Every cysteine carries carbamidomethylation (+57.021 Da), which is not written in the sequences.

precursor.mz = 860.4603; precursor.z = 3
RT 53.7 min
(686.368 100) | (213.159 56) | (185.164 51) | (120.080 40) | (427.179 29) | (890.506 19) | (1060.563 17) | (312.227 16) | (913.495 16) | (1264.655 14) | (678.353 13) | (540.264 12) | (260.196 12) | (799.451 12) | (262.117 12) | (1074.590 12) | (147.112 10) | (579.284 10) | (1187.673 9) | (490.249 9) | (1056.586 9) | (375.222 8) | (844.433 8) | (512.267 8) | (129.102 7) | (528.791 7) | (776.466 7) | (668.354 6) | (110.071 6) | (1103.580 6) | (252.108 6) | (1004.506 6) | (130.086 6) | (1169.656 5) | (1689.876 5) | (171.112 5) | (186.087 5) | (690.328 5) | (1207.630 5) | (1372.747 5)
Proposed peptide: IVVVDLHNPSIQGFFNIPVDDIK
Match confidence: 0.99
PTMs: none | Formula: C120H187N29O34 | Bond coverage: 16 of 22 | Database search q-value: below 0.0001
Interpreted peaks: y1 = 147.112, y2 = 260.196, y3 = 375.222, y4 = 490.249, y6 = 686.368, y7 = 799.451, y8 = 913.495, y9 = 1060.563, y10 = 1207.630, y11 = 1264.655, y15 = 1689.876, b2 = 213.159, b3 = 312.227, b7 = 776.466, b8 = 890.506, b10 = 1074.590, b11 = 1187.673, b13 = 1372.747, y1-H2O = 129.102, y1-NH3 = 130.086, y6-H2O = 668.354, b10-H2O = 1056.586, b10-H2O²⁺ = 528.791, b11-H2O = 1169.656, a2 = 185.164, int. QG = 186.087, int. HN = 252.108, int. FN = 262.117, int. PVDD = 427.179, int. PVDDI = 540.264, imm. H = 110.071, imm. F = 120.080

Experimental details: Proteins were cut into peptides with trypsin. MS instrument: Orbitrap Exploris 480 | fragmentation: HCD.